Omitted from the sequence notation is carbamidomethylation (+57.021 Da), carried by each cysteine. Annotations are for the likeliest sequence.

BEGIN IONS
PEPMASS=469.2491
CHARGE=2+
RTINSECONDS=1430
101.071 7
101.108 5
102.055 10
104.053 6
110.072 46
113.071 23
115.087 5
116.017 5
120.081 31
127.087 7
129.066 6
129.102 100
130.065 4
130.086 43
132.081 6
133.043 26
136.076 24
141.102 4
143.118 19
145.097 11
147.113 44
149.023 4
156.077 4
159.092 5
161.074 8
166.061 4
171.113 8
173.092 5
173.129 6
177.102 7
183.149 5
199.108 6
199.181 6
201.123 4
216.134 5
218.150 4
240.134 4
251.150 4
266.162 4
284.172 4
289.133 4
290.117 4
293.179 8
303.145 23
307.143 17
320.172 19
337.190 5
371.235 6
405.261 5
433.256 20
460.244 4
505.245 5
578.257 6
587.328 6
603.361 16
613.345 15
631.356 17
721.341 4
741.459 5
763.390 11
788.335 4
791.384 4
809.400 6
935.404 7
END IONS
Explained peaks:
| m/z | ion |
|---|---|
| 147.113 | y1 |
| 307.143 | y2 |
| 505.245 | y4 |
| 320.172 | b2 |
| 433.256 | b3 |
| 631.356 | b5 |
| 791.384 | b6 |
| 129.102 | y1-H2O |
| 130.086 | y1-NH3 |
| 289.133 | y2-H2O |
| 290.117 | y2-NH3 |
| 303.145 | b2-NH3 |
| 613.345 | b5-H2O |
| 405.261 | a3 |
| 603.361 | a5 |
| 763.390 | a6 |
| 460.244 | precursor-H2O²⁺ |
| 101.108 | imm(K) |
| 133.043 | imm(C(cam)) |
| 136.076 | imm(Y) |
Peptide call: YRLPTCK (confidence 98%)
Modified residues: only the fixed ones | Calculated mass: 936.4851 Da | Error: -1.6 ppm | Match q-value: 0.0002 | Observed mass: 936.484 Da | Order not fixed by the main ion series: Y1-R2, P4-T5

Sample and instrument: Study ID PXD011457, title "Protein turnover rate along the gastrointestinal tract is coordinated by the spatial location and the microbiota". This sample is of Mus musculus origin. The sample: fraction: SAX fraction pH 11. Proteolytic enzyme: trypsin. The data were collected using HCD fragmentation.